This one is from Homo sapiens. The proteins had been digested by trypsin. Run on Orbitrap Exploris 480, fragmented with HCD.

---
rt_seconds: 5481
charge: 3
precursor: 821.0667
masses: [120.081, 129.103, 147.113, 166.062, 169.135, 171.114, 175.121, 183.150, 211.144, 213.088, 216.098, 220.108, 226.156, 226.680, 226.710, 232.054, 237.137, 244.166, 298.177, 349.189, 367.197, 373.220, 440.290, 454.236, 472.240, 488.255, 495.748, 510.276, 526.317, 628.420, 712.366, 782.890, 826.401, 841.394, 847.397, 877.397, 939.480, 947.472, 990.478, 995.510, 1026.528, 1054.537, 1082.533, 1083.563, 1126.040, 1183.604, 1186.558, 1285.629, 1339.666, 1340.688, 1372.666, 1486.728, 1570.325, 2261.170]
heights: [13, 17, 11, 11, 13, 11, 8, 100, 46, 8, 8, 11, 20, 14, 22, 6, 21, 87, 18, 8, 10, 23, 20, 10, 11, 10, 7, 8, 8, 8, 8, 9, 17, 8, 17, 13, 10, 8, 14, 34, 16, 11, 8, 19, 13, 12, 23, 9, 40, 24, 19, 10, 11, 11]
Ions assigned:
175.121 y1+ +R
373.220 y3+ +PT
510.276 y4+ +H
712.366 y6+ +AM
826.401 y7+ +N
939.480 y8+ +I
1026.528 y9+ +S
1186.558 y10+ +C(+57.02)
1285.629 y11+ +V
1372.666 y12+ +S
237.137 b2+ +VH
877.397 b8+
990.478 b9+ +L
495.748 b9++
120.081 Imm-F
Shortlist:
  VHSFGGEYLVSVC(+57.02)SINAMHPTR [high]
Modified residues: carbamidomethylation on C13
Calculated mass: 2460.1678 Da
Error: +4.2 ppm
Bonds covered: 13 of 21
Source protein: WD repeat-containing protein 76 (WDR76, Q9H967)
Position in protein: 584-605
Taxon: Homo sapiens
Order taken from the database: V1-H2, S3-Y8, A17-M18, P20-T21